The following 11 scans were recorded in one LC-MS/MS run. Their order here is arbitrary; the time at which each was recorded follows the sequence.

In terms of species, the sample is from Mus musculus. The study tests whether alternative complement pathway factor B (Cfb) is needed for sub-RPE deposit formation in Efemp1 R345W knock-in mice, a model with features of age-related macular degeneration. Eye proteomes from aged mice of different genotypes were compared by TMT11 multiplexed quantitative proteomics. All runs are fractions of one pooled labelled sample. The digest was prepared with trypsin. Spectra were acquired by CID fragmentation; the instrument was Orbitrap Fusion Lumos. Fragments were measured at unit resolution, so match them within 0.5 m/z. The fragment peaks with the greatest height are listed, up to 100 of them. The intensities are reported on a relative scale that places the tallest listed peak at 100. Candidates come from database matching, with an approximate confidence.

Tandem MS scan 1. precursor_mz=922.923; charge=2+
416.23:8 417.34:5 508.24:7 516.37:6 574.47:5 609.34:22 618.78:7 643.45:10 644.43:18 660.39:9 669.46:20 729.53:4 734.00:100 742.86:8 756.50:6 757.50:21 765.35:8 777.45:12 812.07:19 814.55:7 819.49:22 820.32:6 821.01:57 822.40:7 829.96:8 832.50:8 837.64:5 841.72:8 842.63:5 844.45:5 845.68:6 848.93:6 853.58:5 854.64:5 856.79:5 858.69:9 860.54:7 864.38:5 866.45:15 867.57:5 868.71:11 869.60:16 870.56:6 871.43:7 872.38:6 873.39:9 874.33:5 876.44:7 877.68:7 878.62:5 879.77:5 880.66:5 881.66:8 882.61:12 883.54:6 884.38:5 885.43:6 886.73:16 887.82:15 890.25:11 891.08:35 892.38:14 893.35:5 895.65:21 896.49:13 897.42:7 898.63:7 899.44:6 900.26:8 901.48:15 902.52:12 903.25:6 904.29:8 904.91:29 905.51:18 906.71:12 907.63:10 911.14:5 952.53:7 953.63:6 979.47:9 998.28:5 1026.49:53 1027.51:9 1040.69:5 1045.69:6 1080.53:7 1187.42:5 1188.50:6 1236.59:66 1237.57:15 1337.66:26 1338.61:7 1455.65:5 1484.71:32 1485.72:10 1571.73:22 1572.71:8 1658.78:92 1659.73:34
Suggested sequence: (+229.16)-C(+57.02)PDYTC(+57.02)PITFSSPA (secure, 99%)
Marked peaks: 508.24 is y5, 574.47 is a3, 609.34 is y6, 765.35 is b4, 819.49 is y8, 820.32 is y8 13C, 866.45 is b5, 867.57 is b5 13C, 979.47 is y9, 1026.49 is b6, 1027.51 is b6 13C, 1080.53 is y10, 1236.59 is b8, 1237.57 is b8 13C, 1337.66 is b9, 1338.61 is b9 13C, 1455.65 is y13, 1484.71 is b10, 1485.72 is b10 13C, 1571.73 is b11, 1572.71 is b11 13C, 1658.78 is b12, 1659.73 is b12 13C
Retention time: 158.9 min

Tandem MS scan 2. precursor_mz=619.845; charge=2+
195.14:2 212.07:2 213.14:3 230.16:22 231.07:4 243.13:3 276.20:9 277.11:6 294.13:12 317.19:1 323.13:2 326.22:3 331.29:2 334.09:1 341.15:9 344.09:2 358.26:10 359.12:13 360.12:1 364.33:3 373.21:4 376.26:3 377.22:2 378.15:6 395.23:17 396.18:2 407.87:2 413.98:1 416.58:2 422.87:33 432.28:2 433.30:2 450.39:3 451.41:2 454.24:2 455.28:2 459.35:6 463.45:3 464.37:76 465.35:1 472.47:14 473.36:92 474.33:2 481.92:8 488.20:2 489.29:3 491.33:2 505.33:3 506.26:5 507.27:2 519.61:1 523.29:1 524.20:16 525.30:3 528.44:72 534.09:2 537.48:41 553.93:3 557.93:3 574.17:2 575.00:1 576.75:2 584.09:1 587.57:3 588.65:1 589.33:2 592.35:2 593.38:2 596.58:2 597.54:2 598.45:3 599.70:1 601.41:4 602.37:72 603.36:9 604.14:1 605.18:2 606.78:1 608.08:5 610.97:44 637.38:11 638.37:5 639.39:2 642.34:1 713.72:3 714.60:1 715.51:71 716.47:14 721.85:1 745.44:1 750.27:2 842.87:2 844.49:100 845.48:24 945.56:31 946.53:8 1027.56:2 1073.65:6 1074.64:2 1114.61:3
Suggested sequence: (+229.16)-TTGIIETQF (secure, 99%)
Marked peaks: 276.20 is y2-H2O, 294.13 is y2, 378.15 is y3-NH3, 395.23 is y3, 396.18 is y3 13C, 489.29 is b3, 506.26 is y4-H2O, 524.20 is y4, 525.30 is y4 13C, 602.37 is b4, 603.36 is b4 13C, 610.97 is prec-H2O^2, 637.38 is y5, 638.37 is y5 13C, 715.51 is b5, 716.47 is b5 13C, 844.49 is b6, 845.48 is b6 13C, 945.56 is b7, 946.53 is b7 13C, 1073.65 is b8, 1074.64 is b8 13C
Retention time: 153.7 min

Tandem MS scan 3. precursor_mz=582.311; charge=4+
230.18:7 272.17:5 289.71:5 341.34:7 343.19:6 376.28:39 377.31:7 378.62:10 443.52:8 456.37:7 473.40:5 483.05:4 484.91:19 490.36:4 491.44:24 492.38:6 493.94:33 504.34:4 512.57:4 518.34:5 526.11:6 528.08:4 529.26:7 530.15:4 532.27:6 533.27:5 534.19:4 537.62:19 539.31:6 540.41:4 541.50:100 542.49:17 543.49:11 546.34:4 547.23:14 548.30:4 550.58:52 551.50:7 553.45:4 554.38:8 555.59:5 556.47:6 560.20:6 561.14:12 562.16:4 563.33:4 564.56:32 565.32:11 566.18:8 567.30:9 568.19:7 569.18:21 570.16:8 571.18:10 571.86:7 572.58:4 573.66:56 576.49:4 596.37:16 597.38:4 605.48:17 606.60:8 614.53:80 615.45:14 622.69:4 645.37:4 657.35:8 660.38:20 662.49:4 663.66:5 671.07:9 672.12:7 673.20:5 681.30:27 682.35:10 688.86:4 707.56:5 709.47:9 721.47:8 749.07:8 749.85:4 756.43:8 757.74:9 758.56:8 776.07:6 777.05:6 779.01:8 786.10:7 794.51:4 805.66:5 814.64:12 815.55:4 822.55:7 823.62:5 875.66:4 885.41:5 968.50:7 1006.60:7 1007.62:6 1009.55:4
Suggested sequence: (+229.16)-NLEAVETLGSTSTICSDK(+229.16) (secure, 99%)
Marked peaks: 376.28 is y1, 377.31 is y1 13C, 491.44 is y2, 492.38 is y2 13C, 493.94 is b7^2, 550.58 is b8^2, 605.48 is y10-H2O^2, 614.53 is y10^2, 657.35 is b4, 671.07 is y11^2, 681.30 is y4, 682.35 is y4 13C, 721.47 is y12^2, 756.43 is b5, 794.51 is y5, 814.64 is b14-H2O^2, 885.41 is b6
Retention time: 155.0 min

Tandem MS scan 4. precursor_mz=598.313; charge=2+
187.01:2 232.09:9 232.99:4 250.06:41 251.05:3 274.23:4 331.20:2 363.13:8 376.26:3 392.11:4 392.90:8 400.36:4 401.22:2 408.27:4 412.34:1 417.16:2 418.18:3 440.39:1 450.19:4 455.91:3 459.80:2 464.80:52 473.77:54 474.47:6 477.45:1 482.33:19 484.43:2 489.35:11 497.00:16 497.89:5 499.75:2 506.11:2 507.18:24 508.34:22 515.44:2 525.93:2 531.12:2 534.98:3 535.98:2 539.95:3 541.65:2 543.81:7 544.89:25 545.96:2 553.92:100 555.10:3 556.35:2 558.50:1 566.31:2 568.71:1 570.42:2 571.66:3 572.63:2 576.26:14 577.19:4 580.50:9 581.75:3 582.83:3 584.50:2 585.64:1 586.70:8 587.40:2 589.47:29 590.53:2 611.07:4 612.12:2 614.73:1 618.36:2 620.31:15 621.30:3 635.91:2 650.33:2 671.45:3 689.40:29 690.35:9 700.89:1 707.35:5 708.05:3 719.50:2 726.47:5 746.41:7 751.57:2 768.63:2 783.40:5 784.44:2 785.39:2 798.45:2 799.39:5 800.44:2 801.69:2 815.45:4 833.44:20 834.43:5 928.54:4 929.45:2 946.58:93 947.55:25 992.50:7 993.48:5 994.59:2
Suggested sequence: (+229.16)-TSASIGSLC(+57.02)A (secure, 99%)
Marked peaks: 232.09 is y2-H2O, 250.06 is y2, 363.13 is y3, 418.18 is b2, 450.19 is y4, 489.35 is b3, 507.18 is y5, 576.26 is b4, 577.19 is b4 13C, 589.47 is prec-H2O^2, 620.31 is y6, 621.30 is y6 13C, 671.45 is b5-H2O, 689.40 is b5, 690.35 is b5 13C, 707.35 is y7, 746.41 is b6, 815.45 is b7-H2O, 833.44 is b7, 834.43 is b7 13C, 928.54 is b8-H2O, 929.45 is b8-H2O 13C, 946.58 is b8, 947.55 is b8 13C
Retention time: 104.9 min

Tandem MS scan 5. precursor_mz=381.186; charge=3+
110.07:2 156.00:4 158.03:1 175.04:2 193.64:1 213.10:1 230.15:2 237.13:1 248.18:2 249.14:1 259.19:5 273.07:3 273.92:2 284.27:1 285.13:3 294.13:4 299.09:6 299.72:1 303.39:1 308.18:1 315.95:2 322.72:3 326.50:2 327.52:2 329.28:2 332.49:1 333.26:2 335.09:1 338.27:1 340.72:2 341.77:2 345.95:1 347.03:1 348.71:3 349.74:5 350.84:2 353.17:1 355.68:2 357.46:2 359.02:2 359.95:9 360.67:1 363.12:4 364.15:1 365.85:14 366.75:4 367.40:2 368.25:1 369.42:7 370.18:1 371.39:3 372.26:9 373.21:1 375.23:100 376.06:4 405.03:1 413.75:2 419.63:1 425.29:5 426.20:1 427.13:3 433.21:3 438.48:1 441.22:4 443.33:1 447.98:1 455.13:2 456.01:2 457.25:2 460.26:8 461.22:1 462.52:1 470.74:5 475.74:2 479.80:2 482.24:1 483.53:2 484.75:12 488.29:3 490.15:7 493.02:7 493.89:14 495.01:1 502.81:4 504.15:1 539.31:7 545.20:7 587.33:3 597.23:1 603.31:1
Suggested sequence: (+229.16)-VMHTQC(+57.02)H (probable, 95%)
Marked peaks: 110.07 is immonium H, 156.00 is y1, 375.23 is prec-H2O^3, 460.26 is b2, 461.22 is b2 13C, 484.75 is b6-H2O^2, 493.89 is b6^2, 545.20 is y4
Retention time: 12.9 min

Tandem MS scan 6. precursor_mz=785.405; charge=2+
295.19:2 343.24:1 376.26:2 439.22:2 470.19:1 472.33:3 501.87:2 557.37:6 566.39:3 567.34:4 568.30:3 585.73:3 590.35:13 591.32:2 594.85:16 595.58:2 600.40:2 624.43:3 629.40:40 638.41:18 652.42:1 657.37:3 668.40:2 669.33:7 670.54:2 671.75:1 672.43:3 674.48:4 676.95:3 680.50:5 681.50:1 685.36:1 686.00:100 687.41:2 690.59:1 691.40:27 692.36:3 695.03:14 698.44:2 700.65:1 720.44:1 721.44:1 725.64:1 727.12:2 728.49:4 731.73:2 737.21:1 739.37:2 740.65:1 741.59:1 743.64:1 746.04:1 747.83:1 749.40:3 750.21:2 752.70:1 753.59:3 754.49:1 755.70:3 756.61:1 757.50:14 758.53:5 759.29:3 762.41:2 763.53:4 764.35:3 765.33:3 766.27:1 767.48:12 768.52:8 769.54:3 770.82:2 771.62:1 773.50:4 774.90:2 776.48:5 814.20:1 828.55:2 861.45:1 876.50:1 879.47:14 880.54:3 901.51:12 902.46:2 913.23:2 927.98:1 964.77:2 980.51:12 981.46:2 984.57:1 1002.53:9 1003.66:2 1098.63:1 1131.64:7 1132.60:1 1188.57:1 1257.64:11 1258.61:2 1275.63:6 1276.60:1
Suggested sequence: (+229.16)-C(+57.02)TVTPLTEGSLY (secure, 99%)
Marked peaks: 295.19 is y2, 568.30 is y5, 590.35 is b3, 591.32 is b3 13C, 669.33 is y6, 691.40 is b4, 692.36 is b4 13C, 776.48 is prec-H2O^2, 879.47 is y8, 880.54 is y8 13C, 901.51 is b6, 902.46 is b6 13C, 980.51 is y9, 981.46 is y9 13C, 1002.53 is b7, 1003.66 is b7 13C, 1131.64 is b8, 1132.60 is b8 13C, 1257.64 is b10-H2O, 1258.61 is b10-H2O 13C, 1275.63 is b10, 1276.60 is b10 13C
Retention time: 161.4 min

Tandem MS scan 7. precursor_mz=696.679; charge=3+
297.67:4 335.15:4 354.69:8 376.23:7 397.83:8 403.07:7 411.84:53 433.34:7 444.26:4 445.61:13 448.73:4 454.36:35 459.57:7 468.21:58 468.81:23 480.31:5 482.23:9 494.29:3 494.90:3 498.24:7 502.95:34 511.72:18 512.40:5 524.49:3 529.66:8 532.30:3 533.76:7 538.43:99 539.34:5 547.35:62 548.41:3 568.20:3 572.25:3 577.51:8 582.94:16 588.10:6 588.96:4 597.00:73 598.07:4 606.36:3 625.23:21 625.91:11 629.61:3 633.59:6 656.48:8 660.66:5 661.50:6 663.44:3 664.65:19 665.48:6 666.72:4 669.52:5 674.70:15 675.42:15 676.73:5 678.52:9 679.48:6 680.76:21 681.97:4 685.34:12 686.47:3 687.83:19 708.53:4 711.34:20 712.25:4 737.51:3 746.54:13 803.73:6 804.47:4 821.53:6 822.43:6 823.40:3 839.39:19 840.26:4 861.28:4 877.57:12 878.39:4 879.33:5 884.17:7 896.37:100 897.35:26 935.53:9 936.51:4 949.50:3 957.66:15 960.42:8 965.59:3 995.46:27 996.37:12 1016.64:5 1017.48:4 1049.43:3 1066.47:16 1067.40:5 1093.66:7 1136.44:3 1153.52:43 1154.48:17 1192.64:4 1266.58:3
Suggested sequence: (+229.16)-LHNNNISAVGQNDFC(+57.02)R (secure, 99%)
Marked peaks: 335.15 is y2, 354.69 is b4^2, 411.84 is b5^2, 468.21 is b6^2, 480.31 is b2, 482.23 is y3, 498.24 is y8^2, 511.72 is b7^2, 533.76 is y9^2, 538.43 is b8-H2O^2, 547.35 is b8^2, 577.51 is y10^2, 582.94 is y15^3, 597.00 is b9^2, 708.53 is b4, 711.34 is y5, 712.25 is y5 13C, 746.54 is b12^2, 839.39 is y6, 840.26 is y6 13C, 877.57 is b14^2, 879.33 is y7-NH3, 896.37 is y7, 897.35 is y7 13C, 935.53 is b6, 936.51 is b6 13C, 957.66 is b15^2, 995.46 is y8, 996.37 is y8 13C, 1066.47 is y9, 1067.40 is y9 13C, 1093.66 is b8, 1153.52 is y10, 1154.48 is y10 13C, 1192.64 is b9, 1266.58 is y11
Retention time: 81.3 min

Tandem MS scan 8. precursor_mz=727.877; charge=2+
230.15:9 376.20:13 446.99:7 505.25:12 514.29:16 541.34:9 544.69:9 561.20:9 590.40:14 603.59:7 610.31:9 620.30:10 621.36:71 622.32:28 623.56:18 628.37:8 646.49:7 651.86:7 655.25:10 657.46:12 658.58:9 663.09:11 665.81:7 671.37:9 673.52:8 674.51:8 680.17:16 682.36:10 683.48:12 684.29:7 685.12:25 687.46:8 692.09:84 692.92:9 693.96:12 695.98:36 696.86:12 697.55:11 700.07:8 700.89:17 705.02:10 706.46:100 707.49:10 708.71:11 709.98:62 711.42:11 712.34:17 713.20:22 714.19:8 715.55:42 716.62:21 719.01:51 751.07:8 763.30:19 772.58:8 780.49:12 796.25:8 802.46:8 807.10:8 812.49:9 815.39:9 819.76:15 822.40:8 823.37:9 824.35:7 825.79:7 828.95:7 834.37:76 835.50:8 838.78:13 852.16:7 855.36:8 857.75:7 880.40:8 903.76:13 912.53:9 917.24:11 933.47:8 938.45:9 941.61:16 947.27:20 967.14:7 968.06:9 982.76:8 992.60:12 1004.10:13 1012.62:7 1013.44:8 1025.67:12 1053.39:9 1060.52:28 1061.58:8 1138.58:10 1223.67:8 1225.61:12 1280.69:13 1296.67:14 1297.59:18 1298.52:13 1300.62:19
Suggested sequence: (+229.16)-SLC(+57.02)EDLLYGR (secure, 99%)
Marked peaks: 590.40 is b3, 621.36 is y5, 622.32 is y5 13C, 719.01 is prec-H2O^2, 834.37 is b5, 835.50 is b5 13C, 1060.52 is b7, 1061.58 is b7 13C, 1138.58 is y9, 1223.67 is b8, 1280.69 is b9
Retention time: 138.0 min

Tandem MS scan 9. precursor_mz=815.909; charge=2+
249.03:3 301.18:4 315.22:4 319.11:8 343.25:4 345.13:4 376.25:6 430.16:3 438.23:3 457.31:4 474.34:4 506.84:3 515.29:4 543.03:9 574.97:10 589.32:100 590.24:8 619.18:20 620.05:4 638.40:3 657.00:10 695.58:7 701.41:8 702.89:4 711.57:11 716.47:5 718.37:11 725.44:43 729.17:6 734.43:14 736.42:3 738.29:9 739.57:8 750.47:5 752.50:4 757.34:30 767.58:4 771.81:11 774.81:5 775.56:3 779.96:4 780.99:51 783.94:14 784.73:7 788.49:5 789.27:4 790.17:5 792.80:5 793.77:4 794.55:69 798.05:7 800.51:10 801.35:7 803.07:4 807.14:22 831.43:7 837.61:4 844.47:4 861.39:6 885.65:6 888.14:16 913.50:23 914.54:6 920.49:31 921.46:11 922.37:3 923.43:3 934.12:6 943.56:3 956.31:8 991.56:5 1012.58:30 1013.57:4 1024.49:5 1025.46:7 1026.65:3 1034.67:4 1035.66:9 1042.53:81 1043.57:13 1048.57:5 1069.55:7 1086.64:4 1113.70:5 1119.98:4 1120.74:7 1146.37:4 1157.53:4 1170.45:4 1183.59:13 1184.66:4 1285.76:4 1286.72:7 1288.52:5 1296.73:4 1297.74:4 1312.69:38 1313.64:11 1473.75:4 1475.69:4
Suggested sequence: (+229.16)-IMDPNIVGNEHY (secure, 99%)
Marked peaks: 301.18 is y2-H2O, 315.22 is a1, 319.11 is y2, 343.25 is b1, 430.16 is y3-H2O, 474.34 is b2, 589.32 is b3, 590.24 is b3 13C, 619.18 is y5, 620.05 is y5 13C, 718.37 is y6, 725.44 is b11^2, 800.51 is b5, 807.14 is prec-H2O^2, 831.43 is y7, 913.50 is b6, 914.54 is b6 13C, 1012.58 is b7, 1013.57 is b7 13C, 1024.49 is y9-H2O, 1025.46 is y9-NH3, 1026.65 is y9-NH3 13C, 1042.53 is y9, 1043.57 is y9 13C, 1069.55 is b8, 1157.53 is y10, 1183.59 is b9, 1184.66 is b9 13C, 1288.52 is y11, 1312.69 is b10, 1313.64 is b10 13C
Retention time: 140.7 min

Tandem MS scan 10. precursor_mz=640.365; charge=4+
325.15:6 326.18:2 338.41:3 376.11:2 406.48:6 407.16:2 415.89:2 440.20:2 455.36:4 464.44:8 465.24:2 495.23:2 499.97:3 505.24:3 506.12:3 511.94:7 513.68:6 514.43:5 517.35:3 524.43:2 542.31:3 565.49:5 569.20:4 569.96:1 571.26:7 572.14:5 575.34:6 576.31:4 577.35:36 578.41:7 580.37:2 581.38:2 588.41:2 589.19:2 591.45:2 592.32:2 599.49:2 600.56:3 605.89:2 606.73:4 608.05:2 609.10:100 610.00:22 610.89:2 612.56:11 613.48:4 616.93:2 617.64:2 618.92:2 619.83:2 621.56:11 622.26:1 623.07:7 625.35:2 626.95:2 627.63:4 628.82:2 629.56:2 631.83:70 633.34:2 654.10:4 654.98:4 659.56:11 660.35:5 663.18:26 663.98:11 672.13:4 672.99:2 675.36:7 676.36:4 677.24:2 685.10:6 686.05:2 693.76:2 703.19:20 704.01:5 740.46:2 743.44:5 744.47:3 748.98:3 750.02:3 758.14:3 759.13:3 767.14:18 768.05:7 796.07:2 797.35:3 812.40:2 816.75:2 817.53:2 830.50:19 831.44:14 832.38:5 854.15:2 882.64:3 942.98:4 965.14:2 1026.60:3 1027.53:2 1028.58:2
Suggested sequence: (+229.16)-PFTPASPVQSTPSK(+229.16)PSDK(+229.16) (secure, 99%)
Marked peaks: 575.34 is b3, 577.35 is y12^3, 609.10 is y7^2, 612.56 is b10-H2O^2, 621.56 is b10^2, 659.56 is y8^2, 663.18 is b11-H2O^2, 675.36 is y4, 676.36 is y4 13C, 703.19 is y9^2, 743.44 is b5, 767.14 is y10^2, 830.50 is b6, 1026.60 is b8, 1027.53 is b8 13C
Retention time: 113.3 min

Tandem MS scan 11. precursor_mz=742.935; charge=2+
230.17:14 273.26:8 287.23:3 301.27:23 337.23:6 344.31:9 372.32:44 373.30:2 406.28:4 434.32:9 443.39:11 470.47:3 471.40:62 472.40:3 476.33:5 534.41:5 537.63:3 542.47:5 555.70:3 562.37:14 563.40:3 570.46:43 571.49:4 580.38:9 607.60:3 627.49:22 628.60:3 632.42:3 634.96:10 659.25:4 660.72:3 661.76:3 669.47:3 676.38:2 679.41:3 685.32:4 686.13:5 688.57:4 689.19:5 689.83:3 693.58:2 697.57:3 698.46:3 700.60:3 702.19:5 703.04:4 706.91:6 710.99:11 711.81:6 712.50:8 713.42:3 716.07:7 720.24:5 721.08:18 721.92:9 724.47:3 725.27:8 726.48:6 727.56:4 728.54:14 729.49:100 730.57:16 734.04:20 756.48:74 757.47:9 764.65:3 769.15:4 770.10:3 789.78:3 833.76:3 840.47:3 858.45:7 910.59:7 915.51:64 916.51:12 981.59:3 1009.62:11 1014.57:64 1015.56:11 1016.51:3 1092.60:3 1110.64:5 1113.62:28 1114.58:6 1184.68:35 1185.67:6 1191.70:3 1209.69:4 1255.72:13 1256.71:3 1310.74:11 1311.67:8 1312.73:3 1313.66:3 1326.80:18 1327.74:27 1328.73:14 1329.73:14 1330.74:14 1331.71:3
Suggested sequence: (+229.16)-AAVVGEPGVTVTR (secure, 99%)
Marked peaks: 273.26 is a1, 301.27 is b1, 344.31 is a2, 372.32 is b2, 373.30 is b2 13C, 443.39 is a3, 471.40 is b3, 472.40 is b3 13C, 476.33 is y4, 542.47 is a4, 570.46 is b4, 571.49 is b4 13C, 627.49 is b5, 628.60 is b5 13C, 632.42 is y6, 712.50 is y7-NH3, 713.42 is y7-NH3 13C, 728.54 is a6, 729.49 is y7, 730.57 is y7 13C, 734.04 is prec-H2O^2, 756.48 is b6, 757.47 is b6 13C, 840.47 is y8-H2O, 858.45 is y8, 910.59 is b8, 915.51 is y9, 916.51 is y9 13C, 1009.62 is b9, 1014.57 is y10, 1015.56 is y10 13C, 1092.60 is b10-H2O, 1110.64 is b10, 1113.62 is y11, 1114.58 is y11 13C, 1184.68 is y12, 1185.67 is y12 13C, 1191.70 is b11-H2O, 1209.69 is b11, 1310.74 is b12, 1311.67 is b12 13C
Retention time: 85.6 min